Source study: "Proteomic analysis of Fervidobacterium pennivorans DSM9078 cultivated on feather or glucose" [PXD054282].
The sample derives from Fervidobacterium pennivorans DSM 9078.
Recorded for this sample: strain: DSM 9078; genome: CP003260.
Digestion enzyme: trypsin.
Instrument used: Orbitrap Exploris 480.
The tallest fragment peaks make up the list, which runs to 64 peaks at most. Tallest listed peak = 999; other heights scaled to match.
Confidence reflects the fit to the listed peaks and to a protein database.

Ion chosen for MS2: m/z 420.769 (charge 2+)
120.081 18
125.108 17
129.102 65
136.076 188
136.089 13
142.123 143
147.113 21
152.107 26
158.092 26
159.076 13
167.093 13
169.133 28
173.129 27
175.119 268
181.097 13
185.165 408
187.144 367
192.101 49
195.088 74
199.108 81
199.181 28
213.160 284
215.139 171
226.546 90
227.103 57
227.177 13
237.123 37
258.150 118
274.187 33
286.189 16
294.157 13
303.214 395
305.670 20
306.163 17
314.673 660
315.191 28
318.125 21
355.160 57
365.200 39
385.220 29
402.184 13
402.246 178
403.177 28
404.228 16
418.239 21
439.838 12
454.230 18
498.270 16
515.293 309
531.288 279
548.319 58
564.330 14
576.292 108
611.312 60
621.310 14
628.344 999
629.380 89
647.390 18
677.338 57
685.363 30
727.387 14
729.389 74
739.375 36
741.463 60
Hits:
  VILPDKR	0.99
Modifications: none
Monoisotopic mass: 839.5229 Da
Cleavages seen: 6 of 6
Source protein: Methyl-accepting chemotaxis protein (Ferpe_0367, H9UAG4)
Residues: 110-116
Protein's organism: Fervidobacterium pennivorans
Termini: one end was not made by the enzyme
Peak assignments:
158.092 y1-NH3
175.119 y1
185.165 a2
213.160 b2
258.150 y4²⁺
286.189 y2-NH3
303.214 y2
418.239 y3
498.270 y4-NH3
515.293 y4
741.463 y6